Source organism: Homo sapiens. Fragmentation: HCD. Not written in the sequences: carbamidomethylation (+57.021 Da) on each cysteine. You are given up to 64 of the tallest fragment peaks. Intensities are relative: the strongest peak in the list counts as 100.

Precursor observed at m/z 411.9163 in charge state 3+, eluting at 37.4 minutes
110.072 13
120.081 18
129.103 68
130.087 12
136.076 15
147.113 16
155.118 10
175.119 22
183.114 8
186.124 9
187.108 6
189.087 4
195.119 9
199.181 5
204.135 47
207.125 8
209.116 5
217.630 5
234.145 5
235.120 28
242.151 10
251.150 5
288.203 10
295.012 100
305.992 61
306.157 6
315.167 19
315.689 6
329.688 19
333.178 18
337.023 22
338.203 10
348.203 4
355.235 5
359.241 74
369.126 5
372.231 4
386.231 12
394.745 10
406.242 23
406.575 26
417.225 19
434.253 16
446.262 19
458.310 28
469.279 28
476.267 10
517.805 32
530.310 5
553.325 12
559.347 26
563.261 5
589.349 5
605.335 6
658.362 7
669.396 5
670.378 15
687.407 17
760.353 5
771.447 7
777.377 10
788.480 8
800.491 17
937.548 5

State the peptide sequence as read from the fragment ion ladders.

A neutral mass of 1232.727 Da follows from the precursor at m/z 411.9163 with charge 3+.

y ladder from the C-terminus, baseline water + proton = 19.018:
y1 147.113: +128.095 = K
y2 204.135: +57.022 = G
y3 333.178: +129.043 = E
y4 446.262: +113.084 = L/I
y5 559.347: +113.085 = L/I
y6 687.407: +128.060 = Q
y7 800.491: +113.084 = L/I
y8 937.548: +137.057 = H
The gap from the last y ion to the whole peptide (MH+) is 296.19, which corresponds to a gap that this step does not resolve

Start at 1.007 (a proton) and follow the b series from the N-terminus:
b 434.253: +433.246 = a gap that this step does not resolve
b 788.480: +354.227 = a gap that this step does not resolve

What the steps support is [gap 296.19]HLQLLEGK; they leave the rest open. Leu and Ile weigh the same, so both are written L.

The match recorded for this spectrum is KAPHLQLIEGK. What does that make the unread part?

296.19 = KAP (calculated 296.185)
The peptide's calculated mass is 1232.724 Da.

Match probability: 99%
Interpreted peaks: y1-H2O (129.103), y2 (204.135), y9 2+ (517.805), int(PH) (235.120), y8 2+ (469.279), y5 (559.347), p-NH3 3+ isotope (406.575), p-NH3 3+ (406.242), y4 (446.262), b4-NH3 (417.225), b6-NH3 2+ (329.688), y3-H2O (315.167), y3 (333.178), y6 (687.407), y7 (800.491), y1 (147.113), b4 (434.253), y6-NH3 (670.378), H immonium (110.072), y10 2+ (553.325), b7-NH3 2+ (386.231), y1-NH3 (130.087), int(LQ) (242.151), b6 2+ (338.203), int(PHLQ) (476.267), b7 2+ (394.745), y2-H2O (186.124), int(PH-CO) (207.125), b7 (788.480), b2-NH3 (183.114), b7-NH3 (771.447), int(APH) (306.157), y2-NH3 (187.108), b5-NH3 (530.310), b4 2+ (217.630), y8 (937.548), int(PHLQL) (589.349), int(HL) (251.150), y6-H2O (669.396), int(LQL) (355.235), b4-NH3 2+ (209.116), int(PHL) (348.203)